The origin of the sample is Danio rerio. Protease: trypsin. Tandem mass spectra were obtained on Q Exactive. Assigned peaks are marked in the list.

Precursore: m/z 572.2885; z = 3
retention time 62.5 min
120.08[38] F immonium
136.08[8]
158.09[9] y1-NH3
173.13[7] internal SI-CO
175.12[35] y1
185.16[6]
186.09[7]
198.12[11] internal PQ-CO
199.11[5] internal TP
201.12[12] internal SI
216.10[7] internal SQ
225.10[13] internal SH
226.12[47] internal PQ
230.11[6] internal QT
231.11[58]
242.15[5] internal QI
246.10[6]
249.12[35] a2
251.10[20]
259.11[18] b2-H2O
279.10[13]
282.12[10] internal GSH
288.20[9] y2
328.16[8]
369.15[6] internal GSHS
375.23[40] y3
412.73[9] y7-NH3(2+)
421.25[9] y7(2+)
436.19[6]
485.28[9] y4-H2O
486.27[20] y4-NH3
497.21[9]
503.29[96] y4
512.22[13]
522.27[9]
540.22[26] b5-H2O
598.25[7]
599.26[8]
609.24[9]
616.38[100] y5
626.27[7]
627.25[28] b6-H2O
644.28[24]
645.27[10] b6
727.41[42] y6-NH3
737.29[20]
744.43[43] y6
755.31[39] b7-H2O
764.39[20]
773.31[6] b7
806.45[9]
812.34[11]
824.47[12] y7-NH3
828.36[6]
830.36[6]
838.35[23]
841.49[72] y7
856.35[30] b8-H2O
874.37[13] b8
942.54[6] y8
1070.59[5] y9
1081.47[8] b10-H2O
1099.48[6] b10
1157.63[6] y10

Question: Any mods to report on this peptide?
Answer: No reportable modification.

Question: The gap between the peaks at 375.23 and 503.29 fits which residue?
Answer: The interval measures 128.06 and matches glutamine (Q), residue mass 128.06.

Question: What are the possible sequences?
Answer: EFGSHSQTPQIQSIR
How sure: 99%